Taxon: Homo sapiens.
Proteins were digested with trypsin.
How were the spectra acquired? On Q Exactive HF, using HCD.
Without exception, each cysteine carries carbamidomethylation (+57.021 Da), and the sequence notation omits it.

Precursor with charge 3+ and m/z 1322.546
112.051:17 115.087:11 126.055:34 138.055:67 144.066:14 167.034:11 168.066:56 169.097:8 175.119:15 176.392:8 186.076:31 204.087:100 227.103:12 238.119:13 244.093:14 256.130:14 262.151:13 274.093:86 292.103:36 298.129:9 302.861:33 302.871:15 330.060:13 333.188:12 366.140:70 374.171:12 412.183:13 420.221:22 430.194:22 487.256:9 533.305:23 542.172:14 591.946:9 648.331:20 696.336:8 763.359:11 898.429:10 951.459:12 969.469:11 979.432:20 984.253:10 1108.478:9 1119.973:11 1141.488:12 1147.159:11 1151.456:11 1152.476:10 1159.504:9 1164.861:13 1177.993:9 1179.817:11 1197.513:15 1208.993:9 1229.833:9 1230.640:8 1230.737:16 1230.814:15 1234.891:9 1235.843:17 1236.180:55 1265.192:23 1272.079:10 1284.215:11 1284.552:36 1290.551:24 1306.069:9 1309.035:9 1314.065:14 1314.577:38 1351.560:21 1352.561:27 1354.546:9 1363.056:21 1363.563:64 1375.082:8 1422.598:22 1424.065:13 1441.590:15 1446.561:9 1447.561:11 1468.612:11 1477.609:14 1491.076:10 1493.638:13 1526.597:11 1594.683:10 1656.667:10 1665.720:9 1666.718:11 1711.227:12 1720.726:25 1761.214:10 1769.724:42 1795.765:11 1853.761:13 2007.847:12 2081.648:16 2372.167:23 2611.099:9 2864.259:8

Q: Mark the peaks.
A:
| m/z | ion |
|---|---|
| 175.119 | y1 |
| 244.093 | b3-18 |
| 262.151 | y2 |
| 333.188 | y3 |
| 412.183 | b5-18 |
| 420.221 | y4 |
| 430.194 | b5 |
| 533.305 | y5 |
| 648.331 | y6 |
| 763.359 | y7 |
| 898.429 | b9-18 |
| 969.469 | b10-18 |
| 979.432 | y9 |
| 1108.478 | y10 |
| 1159.504 | y22-98^2+ |
| 1314.065 | y25-98^2+ |
| 1314.577 | y25-98^2+ isotope |
| 1351.560 | y12 |
| 1352.561 | y12 isotope |
| 1354.546 | y25-17^2+ |
| 1363.056 | y25^2+ |
| 1363.563 | y25^2+ isotope |
| 1422.598 | y13 |
| 1446.561 | y26^2+ |
| 1493.638 | y14 |
| 1594.683 | y15 |
| 1665.720 | y16 |
| 1666.718 | y16 isotope |

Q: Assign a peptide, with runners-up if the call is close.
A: SSSPAPEFLASS(+79.97)PPDNKS(+79.97)PDEATAADQESEDDLSASR (fairly confident, 90%)

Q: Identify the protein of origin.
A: FERM, ARHGEF and pleckstrin domain-containing protein 1 (FARP1, Q9Y4F1), residues 861 to 897.